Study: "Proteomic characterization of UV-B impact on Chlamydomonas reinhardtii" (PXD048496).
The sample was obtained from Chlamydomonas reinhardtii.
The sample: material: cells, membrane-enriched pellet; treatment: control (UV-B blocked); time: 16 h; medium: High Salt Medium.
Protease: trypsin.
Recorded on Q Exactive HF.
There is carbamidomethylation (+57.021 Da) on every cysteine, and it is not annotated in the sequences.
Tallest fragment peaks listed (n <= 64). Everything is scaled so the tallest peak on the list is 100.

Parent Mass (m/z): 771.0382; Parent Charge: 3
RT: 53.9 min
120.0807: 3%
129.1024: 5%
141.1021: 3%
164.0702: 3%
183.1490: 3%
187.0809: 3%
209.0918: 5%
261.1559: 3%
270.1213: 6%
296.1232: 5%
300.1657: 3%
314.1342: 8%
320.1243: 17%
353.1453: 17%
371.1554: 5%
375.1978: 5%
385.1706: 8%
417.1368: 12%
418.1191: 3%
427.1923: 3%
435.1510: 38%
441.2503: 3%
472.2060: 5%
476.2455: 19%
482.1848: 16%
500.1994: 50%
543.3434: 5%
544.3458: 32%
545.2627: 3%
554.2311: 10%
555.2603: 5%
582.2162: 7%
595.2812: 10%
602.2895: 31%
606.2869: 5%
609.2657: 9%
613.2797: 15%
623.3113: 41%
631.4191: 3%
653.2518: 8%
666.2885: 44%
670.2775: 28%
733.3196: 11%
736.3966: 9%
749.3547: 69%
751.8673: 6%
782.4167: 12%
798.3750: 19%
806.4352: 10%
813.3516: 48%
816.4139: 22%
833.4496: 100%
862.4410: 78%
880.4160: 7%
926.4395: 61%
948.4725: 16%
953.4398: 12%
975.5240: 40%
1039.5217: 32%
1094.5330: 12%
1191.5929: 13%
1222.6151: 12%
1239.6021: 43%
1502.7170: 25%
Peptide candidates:
1) [+27.9949]-YQDFVKPGSANQDPIFTNNK: 0.90
Chemical formula: C103H151N27O34
Theoretical neutral mass: 2310.0917 Da
Error: +0.5 ppm
Order taken from the database: Y1-Q2, V5-K6, P7-Q12, N19-K20
Annotated peaks:
120.0807: 3% (F immonium)
129.1024: 5% (y1-H2O)
141.1021: 3% (none)
164.0702: 3% (a1)
183.1490: 3% (none)
187.0809: 3% (none)
209.0918: 5% (none)
261.1559: 3% (y2)
270.1213: 6% (none)
296.1232: 5% (none)
300.1657: 3% (none)
314.1342: 8% (none)
320.1243: 17% (b2)
353.1453: 17% (none)
371.1554: 5% (none)
375.1978: 5% (y3)
385.1706: 8% (none)
417.1368: 12% (b3-H2O)
418.1191: 3% (b3-NH3)
427.1923: 3% (int. PGSAN)
435.1510: 38% (b3)
441.2503: 3% (none)
472.2060: 5% (none)
476.2455: 19% (y4)
482.1848: 16% (none)
500.1994: 50% (none)
543.3434: 5% (none)
544.3458: 32% (none)
545.2627: 3% (none)
554.2311: 10% (none)
555.2603: 5% (none)
582.2162: 7% (b4)
595.2812: 10% (none)
602.2895: 31% (none)
606.2869: 5% (y5-NH3)
609.2657: 9% (none)
613.2797: 15% (none)
623.3113: 41% (y5)
631.4191: 3% (none)
653.2518: 8% (none)
666.2885: 44% (none)
670.2775: 28% (none)
733.3196: 11% (none)
736.3966: 9% (y6)
749.3547: 69% (none)
751.8673: 6% (y14 2+)
782.4167: 12% (none)
798.3750: 19% (none)
806.4352: 10% (none)
813.3516: 48% (none)
816.4139: 22% (y7-NH3)
833.4496: 100% (y7)
862.4410: 78% (none)
880.4160: 7% (none)
926.4395: 61% (none)
948.4725: 16% (y8)
953.4398: 12% (none)
975.5240: 40% (none)
1039.5217: 32% (none)
1094.5330: 12% (none)
1191.5929: 13% (none)
1222.6151: 12% (none)
1239.6021: 43% (none)
1502.7170: 25% (y14)